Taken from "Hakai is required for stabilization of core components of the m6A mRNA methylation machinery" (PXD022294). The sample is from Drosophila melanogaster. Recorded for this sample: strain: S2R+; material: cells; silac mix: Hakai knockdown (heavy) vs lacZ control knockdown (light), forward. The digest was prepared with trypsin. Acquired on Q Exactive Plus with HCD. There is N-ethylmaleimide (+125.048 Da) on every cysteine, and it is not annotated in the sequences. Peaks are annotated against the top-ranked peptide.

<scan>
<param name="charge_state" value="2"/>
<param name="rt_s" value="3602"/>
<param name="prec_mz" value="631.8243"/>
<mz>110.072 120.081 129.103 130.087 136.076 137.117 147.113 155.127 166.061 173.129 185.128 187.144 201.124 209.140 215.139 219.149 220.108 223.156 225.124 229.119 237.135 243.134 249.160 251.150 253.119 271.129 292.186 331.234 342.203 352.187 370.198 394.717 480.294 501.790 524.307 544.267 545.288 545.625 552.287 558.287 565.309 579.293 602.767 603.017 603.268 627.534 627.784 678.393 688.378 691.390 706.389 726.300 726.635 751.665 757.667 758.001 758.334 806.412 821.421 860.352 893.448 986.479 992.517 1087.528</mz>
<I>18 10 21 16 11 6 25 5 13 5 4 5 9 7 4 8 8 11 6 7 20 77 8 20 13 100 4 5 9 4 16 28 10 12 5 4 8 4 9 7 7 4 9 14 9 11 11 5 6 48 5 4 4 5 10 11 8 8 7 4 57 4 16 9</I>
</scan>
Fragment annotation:
147.113  y(1)+ +K
480.294  y(4)+ +PHV
691.390  y(6)+ +PN
806.412  y(7)+ +D
893.448  y(8)+ +S
992.517  y(9)+ +V
271.129  b(2)+ +(ac)-DL
370.198  b(3)+ +V
129.103  y(1)-H2O+
130.087  y(1)-NH3+
253.119  b(2)-H2O+
352.187  b(3)-H2O+
243.134  a(2)+
342.203  a(3)+
209.140  int HV-CO
237.135  int HV
110.072  imm. H
ID: (ac)-DLVSDPNPHVK (50%)